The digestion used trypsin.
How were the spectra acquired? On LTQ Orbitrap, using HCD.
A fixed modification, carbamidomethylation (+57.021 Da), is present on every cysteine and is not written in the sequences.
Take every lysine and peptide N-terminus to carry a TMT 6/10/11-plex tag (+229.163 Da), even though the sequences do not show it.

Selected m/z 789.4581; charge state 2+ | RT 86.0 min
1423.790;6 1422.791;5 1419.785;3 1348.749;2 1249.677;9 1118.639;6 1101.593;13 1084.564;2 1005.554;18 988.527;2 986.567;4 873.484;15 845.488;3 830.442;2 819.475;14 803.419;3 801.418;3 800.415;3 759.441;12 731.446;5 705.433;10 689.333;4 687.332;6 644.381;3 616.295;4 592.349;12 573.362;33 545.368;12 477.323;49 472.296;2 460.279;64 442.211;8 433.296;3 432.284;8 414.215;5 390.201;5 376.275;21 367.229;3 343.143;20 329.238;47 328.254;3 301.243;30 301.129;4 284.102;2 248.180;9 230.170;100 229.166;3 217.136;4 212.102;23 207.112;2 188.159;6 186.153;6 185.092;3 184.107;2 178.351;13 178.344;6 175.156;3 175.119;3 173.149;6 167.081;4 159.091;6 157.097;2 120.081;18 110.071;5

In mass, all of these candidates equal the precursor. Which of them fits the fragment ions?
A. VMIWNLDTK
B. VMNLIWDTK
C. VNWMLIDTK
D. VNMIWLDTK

Pick A, VMIWNLDTK. Count of matched b and y ions: 15 for A, 9 for B, 9 for C and 9 for D.

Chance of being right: 0.99
Interpreted peaks: 159.091 immonium W, 230.170 cleaved tag, 301.129 int WN, 301.243 a1, 329.238 b1, 376.275 y1, 414.215 int IWN, 432.284 a2, 460.279 b2, 477.323 y2, 545.368 a3, 573.362 b3, 592.349 y3, 705.433 y4, 731.446 a4, 759.441 b4, 819.475 y5, 845.488 a5, 873.484 b5, 986.567 b6, 988.527 y6-NH3, 1005.554 y6, 1084.564 b7-NH3, 1101.593 b7, 1118.639 y7, 1249.677 y8